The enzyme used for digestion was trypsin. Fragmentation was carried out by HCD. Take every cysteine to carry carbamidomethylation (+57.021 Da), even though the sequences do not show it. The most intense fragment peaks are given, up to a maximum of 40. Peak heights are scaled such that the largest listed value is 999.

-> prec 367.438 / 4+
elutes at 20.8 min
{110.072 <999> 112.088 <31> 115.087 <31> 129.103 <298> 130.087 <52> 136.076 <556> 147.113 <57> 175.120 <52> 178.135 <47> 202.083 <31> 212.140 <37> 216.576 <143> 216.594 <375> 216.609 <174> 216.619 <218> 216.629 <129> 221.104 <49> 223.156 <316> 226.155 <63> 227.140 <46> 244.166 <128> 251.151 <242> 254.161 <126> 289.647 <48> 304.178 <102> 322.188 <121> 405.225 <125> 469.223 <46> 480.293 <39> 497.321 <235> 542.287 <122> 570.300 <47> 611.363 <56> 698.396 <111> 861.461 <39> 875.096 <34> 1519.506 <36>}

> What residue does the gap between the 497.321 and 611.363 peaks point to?
The distance between the peaks is 114.042, which fits the residue mass of asparagine (N), 114.043.

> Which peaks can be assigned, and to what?
110.072,H immonium
112.088,R-NH3 immonium
129.103,y1-H2O
130.087,y1-NH3
136.076,Y immonium
147.113,y1
202.083,internal SN
223.156,a2
226.155,y2-H2O
227.140,y2-NH3
244.166,y2
251.151,b2
254.161,internal PR
304.178,b3-H2O
322.188,b3
405.225,b4-CH4SO
469.223,b4
480.293,y4-NH3
497.321,y4
542.287,b5-CH4SO
611.363,y5
698.396,y6
861.461,y7

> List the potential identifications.
HIAM(+15.99)HYSNPRPK, probability 0.99